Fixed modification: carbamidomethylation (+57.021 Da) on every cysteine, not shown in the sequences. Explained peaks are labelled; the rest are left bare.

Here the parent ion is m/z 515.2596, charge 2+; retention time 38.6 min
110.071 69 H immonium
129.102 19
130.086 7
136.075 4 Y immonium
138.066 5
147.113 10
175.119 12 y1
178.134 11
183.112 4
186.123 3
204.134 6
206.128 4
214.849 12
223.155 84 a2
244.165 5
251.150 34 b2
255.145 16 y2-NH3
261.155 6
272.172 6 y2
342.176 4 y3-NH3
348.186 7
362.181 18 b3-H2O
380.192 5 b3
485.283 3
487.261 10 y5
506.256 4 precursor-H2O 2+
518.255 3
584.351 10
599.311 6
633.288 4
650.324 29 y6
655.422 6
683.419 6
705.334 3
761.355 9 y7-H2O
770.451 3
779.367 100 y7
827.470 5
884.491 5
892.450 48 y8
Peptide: HIEYGASPR - 0.99
Mods: none; Formula: C45H68N14O14; Mass error: +0.7 ppm; Intensity explained: 75%; Bond coverage: 6 of 8; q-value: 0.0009; Observed mass: 1028.505 Da; Residues whose order the peaks leave open: G5-S7

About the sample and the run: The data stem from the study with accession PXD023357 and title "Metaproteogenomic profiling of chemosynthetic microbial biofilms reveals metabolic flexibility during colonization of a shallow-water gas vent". Conditions of this sample: organism: microbial mat metagenome (Epsilon- and Gammaproteobacteria); material: filamentous microbial biofilm; setting: shallow-water marine gas vent, about 3 m depth; extract: total protein, Laemmli buffer and urea, in-gel trypsin digest; method: label-free nanoLC-MS/MS, C18, Q Exactive HF, data-dependent acquisition. The protein sample was treated with trypsin for digestion.